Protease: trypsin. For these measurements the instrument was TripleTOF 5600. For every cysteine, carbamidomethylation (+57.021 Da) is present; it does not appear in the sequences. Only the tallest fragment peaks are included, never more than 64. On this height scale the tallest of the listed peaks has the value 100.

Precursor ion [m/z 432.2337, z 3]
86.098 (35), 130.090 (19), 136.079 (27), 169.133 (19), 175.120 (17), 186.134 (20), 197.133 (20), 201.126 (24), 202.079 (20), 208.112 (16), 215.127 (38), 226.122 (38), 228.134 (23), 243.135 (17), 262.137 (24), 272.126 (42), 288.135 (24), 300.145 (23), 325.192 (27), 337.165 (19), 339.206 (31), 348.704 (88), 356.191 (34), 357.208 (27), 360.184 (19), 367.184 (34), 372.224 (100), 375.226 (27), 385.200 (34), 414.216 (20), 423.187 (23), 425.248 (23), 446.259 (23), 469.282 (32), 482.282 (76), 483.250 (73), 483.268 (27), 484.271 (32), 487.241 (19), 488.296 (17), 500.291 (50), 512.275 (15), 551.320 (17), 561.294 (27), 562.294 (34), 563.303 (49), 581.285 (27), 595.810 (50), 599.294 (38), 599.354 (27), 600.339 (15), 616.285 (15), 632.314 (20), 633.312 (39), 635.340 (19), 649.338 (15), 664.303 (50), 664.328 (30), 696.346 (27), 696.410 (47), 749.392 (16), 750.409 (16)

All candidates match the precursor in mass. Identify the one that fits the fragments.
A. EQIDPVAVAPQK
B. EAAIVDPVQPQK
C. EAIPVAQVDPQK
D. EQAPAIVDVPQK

B

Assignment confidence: 0.95
Fragment matches:
372.224	y3
500.291	y4
599.354	y5
696.410	y6
348.704	y6^2
272.126	b3
484.271	b5
599.294	b6
696.346	b7
483.250	y4-NH3
581.285	b6-H2O
86.098	immonium L/I